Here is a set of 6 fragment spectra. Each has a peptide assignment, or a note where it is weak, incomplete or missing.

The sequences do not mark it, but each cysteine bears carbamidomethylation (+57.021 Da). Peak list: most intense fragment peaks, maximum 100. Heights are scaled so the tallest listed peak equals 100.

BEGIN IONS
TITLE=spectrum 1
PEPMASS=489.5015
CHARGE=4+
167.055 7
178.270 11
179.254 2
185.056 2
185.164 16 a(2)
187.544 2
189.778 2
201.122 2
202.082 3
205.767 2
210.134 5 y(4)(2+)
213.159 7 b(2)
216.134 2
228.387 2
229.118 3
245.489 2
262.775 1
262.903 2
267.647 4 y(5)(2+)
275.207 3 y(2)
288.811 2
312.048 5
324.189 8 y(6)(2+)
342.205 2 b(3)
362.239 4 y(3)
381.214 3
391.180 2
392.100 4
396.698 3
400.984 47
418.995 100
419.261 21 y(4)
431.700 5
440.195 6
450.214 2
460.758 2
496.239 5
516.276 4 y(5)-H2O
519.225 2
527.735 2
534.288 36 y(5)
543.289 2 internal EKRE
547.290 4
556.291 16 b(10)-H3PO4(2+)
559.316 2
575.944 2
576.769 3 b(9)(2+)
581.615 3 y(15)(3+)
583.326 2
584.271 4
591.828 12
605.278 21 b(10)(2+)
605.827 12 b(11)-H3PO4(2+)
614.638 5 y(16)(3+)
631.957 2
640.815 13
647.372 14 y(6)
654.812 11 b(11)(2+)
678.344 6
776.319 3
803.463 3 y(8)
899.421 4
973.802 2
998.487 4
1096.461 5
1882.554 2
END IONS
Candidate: LVEKRES(+79.97)TEGVLDGSKK (65%); LVEKREST(+79.97)EGVLDGSKK (35%)
These differ only in where the modification sits.

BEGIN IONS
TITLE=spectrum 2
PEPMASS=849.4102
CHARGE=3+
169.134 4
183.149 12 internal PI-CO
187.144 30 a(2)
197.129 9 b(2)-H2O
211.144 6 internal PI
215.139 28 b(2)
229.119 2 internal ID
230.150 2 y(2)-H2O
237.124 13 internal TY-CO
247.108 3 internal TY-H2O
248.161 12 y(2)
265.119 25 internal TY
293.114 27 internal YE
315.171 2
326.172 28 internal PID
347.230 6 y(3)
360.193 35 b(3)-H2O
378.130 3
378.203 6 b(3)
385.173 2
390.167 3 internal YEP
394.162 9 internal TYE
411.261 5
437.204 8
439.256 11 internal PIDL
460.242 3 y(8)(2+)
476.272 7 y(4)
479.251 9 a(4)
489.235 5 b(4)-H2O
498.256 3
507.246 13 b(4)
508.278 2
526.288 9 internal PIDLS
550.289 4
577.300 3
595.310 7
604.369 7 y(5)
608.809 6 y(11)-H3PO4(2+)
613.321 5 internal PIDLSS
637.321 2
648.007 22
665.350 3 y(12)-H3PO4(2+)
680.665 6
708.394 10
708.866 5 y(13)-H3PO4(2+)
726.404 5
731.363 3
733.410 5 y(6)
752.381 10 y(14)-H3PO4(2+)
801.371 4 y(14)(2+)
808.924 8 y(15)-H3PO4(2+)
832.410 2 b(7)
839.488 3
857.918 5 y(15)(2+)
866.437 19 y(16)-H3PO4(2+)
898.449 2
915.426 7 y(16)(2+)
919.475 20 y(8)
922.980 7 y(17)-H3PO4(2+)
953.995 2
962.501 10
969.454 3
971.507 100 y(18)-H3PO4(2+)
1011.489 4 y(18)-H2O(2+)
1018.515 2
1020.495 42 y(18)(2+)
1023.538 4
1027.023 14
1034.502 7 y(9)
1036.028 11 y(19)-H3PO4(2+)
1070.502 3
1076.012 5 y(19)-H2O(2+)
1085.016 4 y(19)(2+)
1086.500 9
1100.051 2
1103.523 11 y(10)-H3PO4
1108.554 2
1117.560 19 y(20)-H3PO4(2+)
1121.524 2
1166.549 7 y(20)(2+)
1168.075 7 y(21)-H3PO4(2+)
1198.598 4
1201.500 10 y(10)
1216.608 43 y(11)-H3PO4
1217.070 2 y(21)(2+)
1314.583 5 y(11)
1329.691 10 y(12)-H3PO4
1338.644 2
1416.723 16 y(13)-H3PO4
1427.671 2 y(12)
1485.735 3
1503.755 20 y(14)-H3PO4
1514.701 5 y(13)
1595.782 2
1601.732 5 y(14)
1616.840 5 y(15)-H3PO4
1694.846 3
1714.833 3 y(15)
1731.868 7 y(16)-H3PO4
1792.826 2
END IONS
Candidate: LTYEPIDLSSILS(+79.97)DGEEKEVTK (99%)
Formula: C108H177N24O44P | Cleavages seen: 18 of 21 | Stretches of unproven order: P5-I6, G15-E16, T21-K22

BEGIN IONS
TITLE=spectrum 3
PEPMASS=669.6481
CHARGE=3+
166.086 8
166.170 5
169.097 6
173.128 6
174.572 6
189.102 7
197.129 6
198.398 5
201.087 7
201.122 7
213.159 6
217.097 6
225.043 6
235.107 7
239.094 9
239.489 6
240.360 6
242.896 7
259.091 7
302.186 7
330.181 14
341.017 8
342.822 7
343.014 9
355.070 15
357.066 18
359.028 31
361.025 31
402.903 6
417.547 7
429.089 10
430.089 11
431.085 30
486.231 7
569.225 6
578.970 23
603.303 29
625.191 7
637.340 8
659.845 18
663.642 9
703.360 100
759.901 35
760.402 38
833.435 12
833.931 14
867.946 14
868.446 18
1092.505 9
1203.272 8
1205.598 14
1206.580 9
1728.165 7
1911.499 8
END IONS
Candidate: unidentified

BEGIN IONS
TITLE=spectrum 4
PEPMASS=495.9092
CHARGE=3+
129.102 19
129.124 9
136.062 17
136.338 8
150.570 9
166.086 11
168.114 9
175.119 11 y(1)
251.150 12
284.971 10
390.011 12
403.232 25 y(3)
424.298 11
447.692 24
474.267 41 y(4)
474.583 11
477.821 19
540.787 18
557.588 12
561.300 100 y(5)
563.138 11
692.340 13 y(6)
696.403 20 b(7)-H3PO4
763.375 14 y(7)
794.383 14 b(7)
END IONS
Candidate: IKSS(+79.97)INAMSAVER (50%); IKS(+79.97)SINAMSAVER (50%)
These differ only in where the modification sits.

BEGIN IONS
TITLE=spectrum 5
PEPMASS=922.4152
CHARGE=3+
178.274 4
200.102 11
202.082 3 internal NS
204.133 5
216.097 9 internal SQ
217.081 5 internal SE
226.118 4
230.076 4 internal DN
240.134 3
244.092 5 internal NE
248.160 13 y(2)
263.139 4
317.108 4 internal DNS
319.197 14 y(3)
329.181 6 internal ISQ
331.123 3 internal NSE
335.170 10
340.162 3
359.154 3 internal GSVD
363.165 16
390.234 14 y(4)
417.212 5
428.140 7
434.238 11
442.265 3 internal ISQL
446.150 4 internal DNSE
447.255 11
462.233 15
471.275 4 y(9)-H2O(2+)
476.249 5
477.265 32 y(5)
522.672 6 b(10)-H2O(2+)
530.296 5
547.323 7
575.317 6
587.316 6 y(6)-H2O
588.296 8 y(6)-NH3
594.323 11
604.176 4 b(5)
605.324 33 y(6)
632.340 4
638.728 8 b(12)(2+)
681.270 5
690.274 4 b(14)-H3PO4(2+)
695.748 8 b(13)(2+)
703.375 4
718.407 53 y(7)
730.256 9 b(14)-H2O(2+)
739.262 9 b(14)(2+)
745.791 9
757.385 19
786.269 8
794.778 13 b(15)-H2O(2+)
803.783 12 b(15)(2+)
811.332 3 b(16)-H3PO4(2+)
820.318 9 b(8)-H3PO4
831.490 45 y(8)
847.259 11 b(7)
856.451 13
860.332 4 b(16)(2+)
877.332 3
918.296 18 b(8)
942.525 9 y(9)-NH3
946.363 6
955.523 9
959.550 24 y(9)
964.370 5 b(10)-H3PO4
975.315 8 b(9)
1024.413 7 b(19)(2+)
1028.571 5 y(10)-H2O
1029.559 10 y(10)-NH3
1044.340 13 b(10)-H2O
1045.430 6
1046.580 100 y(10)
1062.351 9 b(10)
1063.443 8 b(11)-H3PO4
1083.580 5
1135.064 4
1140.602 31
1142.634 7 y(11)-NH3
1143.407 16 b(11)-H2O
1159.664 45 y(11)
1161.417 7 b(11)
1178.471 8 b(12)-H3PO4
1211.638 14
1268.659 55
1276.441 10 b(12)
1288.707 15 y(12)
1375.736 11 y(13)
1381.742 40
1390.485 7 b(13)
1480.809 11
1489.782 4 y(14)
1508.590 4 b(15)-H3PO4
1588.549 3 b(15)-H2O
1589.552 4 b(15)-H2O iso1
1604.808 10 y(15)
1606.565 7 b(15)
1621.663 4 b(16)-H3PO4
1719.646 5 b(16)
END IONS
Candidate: S(+79.97)PSHDNEAGSVDNSEISQLLQSAATK (55%); SPS(+79.97)HDNEAGSVDNSEISQLLQSAATK (40%)
These differ only in where the modification sits.

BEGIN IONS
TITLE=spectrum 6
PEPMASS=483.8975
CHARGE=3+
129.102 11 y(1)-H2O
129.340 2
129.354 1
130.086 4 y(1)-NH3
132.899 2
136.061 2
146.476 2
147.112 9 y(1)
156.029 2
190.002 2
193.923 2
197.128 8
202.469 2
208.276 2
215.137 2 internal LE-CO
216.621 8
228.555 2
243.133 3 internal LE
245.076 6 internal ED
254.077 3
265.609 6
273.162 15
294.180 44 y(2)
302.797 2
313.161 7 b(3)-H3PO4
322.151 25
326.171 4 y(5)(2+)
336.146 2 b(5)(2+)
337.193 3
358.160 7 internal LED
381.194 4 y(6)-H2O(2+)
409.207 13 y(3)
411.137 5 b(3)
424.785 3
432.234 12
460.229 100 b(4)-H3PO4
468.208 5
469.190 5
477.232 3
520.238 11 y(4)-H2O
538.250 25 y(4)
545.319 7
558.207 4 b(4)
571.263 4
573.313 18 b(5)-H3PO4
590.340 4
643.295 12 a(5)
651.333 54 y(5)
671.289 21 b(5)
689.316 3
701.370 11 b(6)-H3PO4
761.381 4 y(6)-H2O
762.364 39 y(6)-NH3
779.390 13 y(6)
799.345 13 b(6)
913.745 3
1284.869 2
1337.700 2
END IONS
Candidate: S(+79.97)RSFLQLEDFK (55%); SRS(+79.97)FLQLEDFK (45%)
These differ only in where the modification sits.

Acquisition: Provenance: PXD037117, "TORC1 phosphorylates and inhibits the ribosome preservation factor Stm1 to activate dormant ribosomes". Organisms in this study: Saccharomyces cerevisiae and Homo sapiens. Tandem mass spectra were obtained on Orbitrap Fusion Lumos.